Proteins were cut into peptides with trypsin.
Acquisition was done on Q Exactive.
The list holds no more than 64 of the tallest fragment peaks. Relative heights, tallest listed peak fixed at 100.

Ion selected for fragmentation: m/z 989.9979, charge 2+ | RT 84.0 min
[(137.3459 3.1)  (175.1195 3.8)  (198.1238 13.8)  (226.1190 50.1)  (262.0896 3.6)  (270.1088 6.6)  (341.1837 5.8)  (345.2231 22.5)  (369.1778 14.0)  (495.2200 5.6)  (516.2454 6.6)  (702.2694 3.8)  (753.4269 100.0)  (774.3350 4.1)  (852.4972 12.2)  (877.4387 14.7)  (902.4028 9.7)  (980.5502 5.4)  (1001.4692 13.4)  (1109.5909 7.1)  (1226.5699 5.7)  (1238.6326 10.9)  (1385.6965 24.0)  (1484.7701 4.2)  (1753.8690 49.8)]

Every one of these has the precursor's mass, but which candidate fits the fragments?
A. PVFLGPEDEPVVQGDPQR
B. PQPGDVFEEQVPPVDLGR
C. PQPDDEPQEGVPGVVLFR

Option B.

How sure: confident
Annotated peaks: {"175.12": "y(1)+", "345.22": "y(3)+", "753.43": "y(7)+", "852.50": "y(8)+", "980.55": "y(9)+", "1109.59": "y(10)+", "1238.63": "y(11)+", "1385.70": "y(12)+", "1484.77": "y(13)+", "1753.87": "y(16)+", "877.44": "y(16)++", "226.12": "b(2)+", "495.22": "b(5)+", "1226.57": "b(11)+", "198.12": "a(2)+", "270.11": "PGD internal", "369.18": "PGDV internal", "516.25": "PGDVF internal"}